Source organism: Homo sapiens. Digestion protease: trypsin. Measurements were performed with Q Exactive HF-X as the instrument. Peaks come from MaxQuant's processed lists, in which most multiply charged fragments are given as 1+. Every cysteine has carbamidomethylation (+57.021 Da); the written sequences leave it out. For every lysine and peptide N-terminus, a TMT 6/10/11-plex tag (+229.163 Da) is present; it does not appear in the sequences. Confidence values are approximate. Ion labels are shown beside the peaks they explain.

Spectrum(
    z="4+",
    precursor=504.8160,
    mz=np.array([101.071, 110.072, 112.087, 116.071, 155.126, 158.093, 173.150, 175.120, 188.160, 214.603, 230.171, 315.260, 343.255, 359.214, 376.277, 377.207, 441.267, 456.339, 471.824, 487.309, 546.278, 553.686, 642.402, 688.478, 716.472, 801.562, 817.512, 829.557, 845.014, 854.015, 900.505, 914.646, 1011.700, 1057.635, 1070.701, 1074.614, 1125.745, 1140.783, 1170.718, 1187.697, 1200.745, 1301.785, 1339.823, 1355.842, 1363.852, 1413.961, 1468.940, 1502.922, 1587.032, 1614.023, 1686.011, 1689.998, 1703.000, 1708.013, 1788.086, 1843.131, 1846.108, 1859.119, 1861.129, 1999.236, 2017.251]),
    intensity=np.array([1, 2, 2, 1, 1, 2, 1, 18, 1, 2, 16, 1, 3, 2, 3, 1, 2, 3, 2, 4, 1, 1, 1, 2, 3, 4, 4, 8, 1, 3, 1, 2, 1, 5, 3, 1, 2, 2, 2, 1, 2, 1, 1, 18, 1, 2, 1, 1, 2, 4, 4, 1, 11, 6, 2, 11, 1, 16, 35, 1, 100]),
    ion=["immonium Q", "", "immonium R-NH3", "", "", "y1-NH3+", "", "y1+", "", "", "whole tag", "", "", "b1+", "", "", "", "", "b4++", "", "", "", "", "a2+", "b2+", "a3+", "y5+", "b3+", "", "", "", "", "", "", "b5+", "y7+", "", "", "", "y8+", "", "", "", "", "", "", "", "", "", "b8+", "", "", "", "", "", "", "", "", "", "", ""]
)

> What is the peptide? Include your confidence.
EKLIQEGKLDR
Confidence in the match: 99%

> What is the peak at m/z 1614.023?
Ion: b8+. m/z: 1614.023. Corresponds to the first 8 residues (EKLIQEGK), charge 1+.

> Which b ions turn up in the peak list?
b1, b2, b3, b4, b5 and b8.

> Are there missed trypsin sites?
2 missed: after K2 and K8.

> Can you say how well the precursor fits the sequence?
The error is +0.1 ppm relative to the theoretical m/z of 504.8160.